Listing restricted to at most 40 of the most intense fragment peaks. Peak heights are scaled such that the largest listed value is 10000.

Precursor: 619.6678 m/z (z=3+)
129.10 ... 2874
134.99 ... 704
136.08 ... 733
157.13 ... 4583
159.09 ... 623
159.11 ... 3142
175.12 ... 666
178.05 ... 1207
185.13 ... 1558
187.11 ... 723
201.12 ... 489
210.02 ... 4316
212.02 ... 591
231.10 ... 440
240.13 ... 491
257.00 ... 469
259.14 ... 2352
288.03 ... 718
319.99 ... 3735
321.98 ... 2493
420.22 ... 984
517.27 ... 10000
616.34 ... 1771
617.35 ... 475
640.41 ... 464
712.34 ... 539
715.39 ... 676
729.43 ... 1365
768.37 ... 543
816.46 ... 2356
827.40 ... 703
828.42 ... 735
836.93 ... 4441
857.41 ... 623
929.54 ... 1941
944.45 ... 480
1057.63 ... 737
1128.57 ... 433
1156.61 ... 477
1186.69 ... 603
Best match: ALGGEGWEKLSLVPSSAR
Estimated probability: 0.99
Modifications: none
Formula: C82H133N23O26
Precursor error: +1.3 ppm
Cleavages seen: 11 of 17
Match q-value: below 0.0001
Source protein: FAD synthase (FLAD1, Q8NFF5)
Residues: 211-228
Species: Homo sapiens
Neutral mass: 1855.982 Da
Fragment annotation:
157.13: a2
159.09: imm. W
175.12: y1
185.13: b2
201.12: internal LS
259.14: y5²⁺
420.22: y4
517.27: y5
616.34: y6
715.39: y13²⁺
729.43: y7
816.46: y8
828.42: y16-NH3²⁺
836.93: y16²⁺
929.54: y9
1057.63: y10
1128.57: b11
1186.69: y11

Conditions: Organisms in this study: Homo sapiens and Mus musculus. The sample was digested using trypsin. Mass spectrometer used: Q Exactive.